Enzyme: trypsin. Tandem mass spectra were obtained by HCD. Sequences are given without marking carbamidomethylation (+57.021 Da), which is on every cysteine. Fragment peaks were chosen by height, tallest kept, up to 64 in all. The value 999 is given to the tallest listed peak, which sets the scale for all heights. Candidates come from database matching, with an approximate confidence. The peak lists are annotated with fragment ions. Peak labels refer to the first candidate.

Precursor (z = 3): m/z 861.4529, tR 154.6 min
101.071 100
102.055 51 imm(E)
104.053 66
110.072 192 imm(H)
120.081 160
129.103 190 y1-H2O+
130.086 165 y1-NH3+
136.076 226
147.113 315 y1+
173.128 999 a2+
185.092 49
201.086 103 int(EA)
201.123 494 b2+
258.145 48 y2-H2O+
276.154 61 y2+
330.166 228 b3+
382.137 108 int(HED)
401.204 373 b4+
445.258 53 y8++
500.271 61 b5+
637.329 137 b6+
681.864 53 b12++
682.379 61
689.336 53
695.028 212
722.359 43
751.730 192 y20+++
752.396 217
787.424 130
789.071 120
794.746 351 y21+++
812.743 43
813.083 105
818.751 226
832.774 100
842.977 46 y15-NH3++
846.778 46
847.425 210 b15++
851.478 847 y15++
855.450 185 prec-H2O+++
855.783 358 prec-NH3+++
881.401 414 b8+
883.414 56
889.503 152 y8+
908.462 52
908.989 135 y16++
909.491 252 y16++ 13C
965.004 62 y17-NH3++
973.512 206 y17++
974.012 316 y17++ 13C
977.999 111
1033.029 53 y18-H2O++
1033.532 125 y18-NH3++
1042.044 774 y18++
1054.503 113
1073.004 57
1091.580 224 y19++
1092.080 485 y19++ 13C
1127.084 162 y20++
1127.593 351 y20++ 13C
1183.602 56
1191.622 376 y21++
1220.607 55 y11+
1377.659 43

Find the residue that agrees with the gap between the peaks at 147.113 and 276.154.
gap=129.041; residue=glutamate (E); residue mass=129.043

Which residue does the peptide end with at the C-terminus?
Residue: lysine (K).

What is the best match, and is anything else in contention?
SIEAVHEDIRVLSEDAIRTATEK, secure